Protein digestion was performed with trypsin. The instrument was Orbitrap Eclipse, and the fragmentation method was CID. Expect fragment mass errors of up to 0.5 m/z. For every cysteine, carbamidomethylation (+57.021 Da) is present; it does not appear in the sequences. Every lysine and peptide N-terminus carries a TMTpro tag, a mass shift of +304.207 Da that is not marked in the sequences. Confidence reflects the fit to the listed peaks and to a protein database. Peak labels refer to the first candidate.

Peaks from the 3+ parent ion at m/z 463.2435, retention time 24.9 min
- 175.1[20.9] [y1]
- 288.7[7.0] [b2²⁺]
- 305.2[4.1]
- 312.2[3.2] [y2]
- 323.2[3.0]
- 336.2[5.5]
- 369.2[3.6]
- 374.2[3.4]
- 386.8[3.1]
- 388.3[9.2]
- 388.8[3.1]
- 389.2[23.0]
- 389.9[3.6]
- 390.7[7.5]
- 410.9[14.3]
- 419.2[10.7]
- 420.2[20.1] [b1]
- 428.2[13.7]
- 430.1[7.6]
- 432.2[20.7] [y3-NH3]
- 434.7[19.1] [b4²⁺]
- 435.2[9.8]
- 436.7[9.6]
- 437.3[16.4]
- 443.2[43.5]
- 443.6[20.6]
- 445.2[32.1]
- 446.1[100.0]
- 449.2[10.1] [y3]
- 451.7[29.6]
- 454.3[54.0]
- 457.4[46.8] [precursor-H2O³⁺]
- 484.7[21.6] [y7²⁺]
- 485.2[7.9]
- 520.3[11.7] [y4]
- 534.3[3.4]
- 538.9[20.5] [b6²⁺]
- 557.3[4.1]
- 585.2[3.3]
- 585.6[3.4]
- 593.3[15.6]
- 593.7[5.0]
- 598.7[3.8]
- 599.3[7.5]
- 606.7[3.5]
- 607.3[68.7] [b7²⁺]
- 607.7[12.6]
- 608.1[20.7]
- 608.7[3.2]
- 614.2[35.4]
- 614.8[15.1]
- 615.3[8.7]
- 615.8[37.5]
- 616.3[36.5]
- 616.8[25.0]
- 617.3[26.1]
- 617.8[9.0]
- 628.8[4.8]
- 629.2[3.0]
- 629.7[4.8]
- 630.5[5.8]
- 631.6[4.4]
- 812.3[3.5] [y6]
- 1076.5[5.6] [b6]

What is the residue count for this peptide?
8 residues in total.

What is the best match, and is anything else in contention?
DRYEAHHR - almost certain

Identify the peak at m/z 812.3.
For m/z 812.3, the assignment is y6: the last 6 residues (YEAHHR), charge 1+.

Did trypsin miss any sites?
1 found, after R2.

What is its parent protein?
ATP-dependent Clp protease ATP-binding subunit (J4032_02715, A0ABY3WDC2), residues 361 to 368 (other genes whose proteins hold it: 1).